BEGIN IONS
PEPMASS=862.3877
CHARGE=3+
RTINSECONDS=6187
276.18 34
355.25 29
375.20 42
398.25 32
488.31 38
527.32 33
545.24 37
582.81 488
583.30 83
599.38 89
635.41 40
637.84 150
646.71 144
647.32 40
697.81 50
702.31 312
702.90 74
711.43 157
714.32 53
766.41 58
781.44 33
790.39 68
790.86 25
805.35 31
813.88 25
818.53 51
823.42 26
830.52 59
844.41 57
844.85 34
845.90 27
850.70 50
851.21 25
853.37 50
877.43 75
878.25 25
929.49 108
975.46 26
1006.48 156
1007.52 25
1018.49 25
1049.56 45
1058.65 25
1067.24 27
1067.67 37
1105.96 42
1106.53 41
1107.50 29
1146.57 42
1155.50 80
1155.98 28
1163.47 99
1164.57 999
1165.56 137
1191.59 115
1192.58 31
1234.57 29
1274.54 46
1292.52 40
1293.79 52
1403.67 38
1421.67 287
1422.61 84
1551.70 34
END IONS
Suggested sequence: LQLDEDYEGQTEPDGEMFLVEK
Est. probability: 99%
Formula: C112H169N25O43S
Mass error: -4.4 ppm
Backbone bonds with an ion: 15 of 21
Protein: Large ribosomal subunit protein uL18 C-terminal eukaryotes domain-containing protein (AB1Y20_023237, A0AB34JFM4)
Taxon: Prymnesium parvum
Precursor neutral mass: 2584.141 Da
Order not fixed by the main ion series: L1-L3, G9-Q10, D14-E16, E21-K22
What each peak is: 276.18 = y2 | 355.25 = b3 | 375.20 = y3 | 488.31 = y4 | 582.81 = y10^2 | 599.38 = b5 | 635.41 = y5 | 637.84 = b11-H2O^2 | 646.71 = b11^2 | 697.81 = y12^2 | 702.31 = b12-H2O^2 | 711.43 = b12^2 | 714.32 = b6 | 766.41 = y6 | 781.44 = y14-H2O^2 | 790.39 = y14^2 | 877.43 = b7 | 878.25 = b7 M+1 | 1006.48 = b8 | 1007.52 = b8 M+1 | 1058.65 = y18^2 | 1067.67 = y9 | 1105.96 = b19^2 | 1155.50 = b20^2 | 1163.47 = y20-H2O^2 or a10 | 1164.57 = y10 | 1165.56 = y10 M+1 | 1191.59 = b10 | 1192.58 = b10 M+1 | 1274.54 = b11-H2O | 1292.52 = b11 | 1403.67 = b12-H2O | 1421.67 = b12 | 1422.61 = b12 M+1

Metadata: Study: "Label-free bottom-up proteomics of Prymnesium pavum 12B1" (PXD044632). Origin (species): Prymnesium parvum. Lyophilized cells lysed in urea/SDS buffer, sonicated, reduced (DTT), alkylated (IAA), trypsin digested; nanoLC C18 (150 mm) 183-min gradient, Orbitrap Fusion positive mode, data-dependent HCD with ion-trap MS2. Sample conditions: strain: 12B1; material: lyophilized cell pellet; extract: tryptic peptides (urea/SDS lysate). Protease used: trypsin. Spectra were recorded on Orbitrap Fusion using CID fragmentation. The fragment scans are low resolution (about ±0.5 m/z).